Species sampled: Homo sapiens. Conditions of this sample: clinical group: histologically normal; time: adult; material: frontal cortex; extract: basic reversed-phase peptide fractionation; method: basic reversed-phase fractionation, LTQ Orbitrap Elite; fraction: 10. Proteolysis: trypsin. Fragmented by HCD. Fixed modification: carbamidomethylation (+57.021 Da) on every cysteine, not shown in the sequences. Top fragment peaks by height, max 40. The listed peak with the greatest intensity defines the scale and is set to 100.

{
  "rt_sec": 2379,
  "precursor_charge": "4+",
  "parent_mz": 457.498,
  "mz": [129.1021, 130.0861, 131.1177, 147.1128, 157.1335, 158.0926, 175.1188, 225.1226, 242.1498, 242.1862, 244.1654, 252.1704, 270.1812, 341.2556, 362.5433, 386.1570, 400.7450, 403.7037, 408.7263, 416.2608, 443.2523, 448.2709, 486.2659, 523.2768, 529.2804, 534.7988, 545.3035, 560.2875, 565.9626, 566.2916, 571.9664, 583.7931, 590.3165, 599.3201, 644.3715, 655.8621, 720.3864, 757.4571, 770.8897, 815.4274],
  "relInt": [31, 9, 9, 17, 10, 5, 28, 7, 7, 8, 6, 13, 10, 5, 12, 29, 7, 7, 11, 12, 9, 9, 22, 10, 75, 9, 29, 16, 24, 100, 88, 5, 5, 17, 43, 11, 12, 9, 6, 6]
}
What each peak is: y1 = 175.12; y3 = 416.26; y4 = 545.30; y5 = 644.37; y8 3+ = 362.54; y10 3+ = 443.25; y11 3+ = 486.27; y12 3+ = 529.28; y13 3+ = 571.97; b2 = 242.15; y1-NH3 = 158.09; y8-NH3 2+ = 534.80; y9-NH3 2+ = 599.32; y10-NH3 2+ = 655.86; y11-NH3 2+ = 720.39; b2-NH3 = 225.12; b9-NH3 2+ = 583.79
Call: LQEELERERVELQR
ID confidence: firm
Modifications: none
Elemental formula: C76H131N25O27
Calculated monoisotopic mass: 1825.9646 Da
Cleavages seen: 9 of 13
Protein match: Protein bassoon (BSN, Q9UPA5)
Location: 2390-2403
Protein's organism: Homo sapiens
Observed mass: 1825.963 Da